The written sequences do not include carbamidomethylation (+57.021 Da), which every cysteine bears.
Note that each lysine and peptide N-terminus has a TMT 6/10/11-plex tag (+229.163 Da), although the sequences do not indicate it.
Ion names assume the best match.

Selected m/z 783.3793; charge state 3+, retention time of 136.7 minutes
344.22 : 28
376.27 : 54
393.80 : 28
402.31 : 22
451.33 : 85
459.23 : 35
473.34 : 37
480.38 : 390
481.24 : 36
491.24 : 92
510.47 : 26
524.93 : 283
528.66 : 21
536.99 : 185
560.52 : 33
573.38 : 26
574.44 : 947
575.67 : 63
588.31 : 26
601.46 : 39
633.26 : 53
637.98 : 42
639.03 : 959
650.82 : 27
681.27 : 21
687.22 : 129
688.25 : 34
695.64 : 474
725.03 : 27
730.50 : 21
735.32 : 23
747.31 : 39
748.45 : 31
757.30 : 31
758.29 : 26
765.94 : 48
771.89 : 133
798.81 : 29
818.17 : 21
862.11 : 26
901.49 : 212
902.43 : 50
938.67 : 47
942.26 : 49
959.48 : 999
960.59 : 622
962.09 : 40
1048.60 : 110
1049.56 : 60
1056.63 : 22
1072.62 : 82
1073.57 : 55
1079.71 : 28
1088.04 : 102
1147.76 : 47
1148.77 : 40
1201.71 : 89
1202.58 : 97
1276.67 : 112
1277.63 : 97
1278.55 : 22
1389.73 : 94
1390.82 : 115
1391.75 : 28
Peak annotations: y3 (402.31), y4 (473.34), y8 (959.48), y8++ (480.38), y9 (1072.62), y9++ (536.99), y10 (1201.71), y10++ (601.46), y11++ (650.82), b2 (459.23), b6 (901.49), b6++ (451.33), b7 (1048.60), b7++ (524.93), b8 (1147.76), b8++ (574.44), b9 (1276.67), b9++ (639.03), b10 (1389.73), b10++ (695.64), b14++ (938.67), b6 isotope (902.43), y8 isotope (960.59), b7 isotope (1049.56), y9 isotope (1073.57), b8 isotope (1148.77), b9 isotope (1277.63)
ID: DNPMVDFVELPDNCANLR 99%
Modified residues: only the fixed ones | Elemental formula: C97[13C]4H159N26[15N]O33S2 | Calculated mass: 2347.1140 Da | Error: +0.9 ppm | Explained intensity: 79% | Bonds covered: 8 of 17 | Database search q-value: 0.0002 | Source protein: Trafficking protein particle complex subunit (PAPYR_7295, A0ABQ8UDG2) | Measured neutral mass: 2347.116 Da | Order not fixed by the main ion series: D1-N2, P3-D6, P11-C14, N16-R18

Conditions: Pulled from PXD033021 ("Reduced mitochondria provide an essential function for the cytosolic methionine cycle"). The sample was taken from Paratrimastix pyriformis. For digestion, trypsin was used. Spectra were acquired by CID fragmentation; the instrument was Orbitrap Fusion. Fragment m/z values are accurate only to about 0.5.